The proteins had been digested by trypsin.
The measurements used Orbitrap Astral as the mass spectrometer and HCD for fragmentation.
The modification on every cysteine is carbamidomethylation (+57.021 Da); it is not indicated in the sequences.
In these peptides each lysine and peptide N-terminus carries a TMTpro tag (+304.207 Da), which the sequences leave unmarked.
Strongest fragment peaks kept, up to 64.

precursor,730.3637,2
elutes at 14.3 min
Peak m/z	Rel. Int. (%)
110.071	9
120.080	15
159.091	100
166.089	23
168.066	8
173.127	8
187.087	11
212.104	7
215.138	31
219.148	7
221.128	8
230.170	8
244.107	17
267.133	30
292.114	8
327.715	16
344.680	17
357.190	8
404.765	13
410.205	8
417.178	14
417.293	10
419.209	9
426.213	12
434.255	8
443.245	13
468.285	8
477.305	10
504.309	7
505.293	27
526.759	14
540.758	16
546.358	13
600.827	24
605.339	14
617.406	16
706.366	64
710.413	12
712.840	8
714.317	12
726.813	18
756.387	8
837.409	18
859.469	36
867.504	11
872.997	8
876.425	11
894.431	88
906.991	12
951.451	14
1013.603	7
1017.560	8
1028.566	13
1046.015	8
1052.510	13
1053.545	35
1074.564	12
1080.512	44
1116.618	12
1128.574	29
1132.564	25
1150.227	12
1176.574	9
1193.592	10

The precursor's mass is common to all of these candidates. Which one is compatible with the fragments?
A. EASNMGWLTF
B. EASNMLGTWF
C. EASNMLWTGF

A fits best.

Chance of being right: 0.99
Explained peaks:
- 120.080: immonium F
- 159.091: immonium W
- 166.089: y1
- 215.138: internal LT
- 244.107: internal GW
- 267.133: y2
- 357.190: internal GWL
- 434.255: b1
- 477.305: a2
- 505.293: b2
- 706.366: b4
- 837.409: b5
- 876.425: b6-H2O
- 894.431: b6
- 1052.510: a7
- 1080.512: b7
- 1176.574: b8-NH3
- 1193.592: b8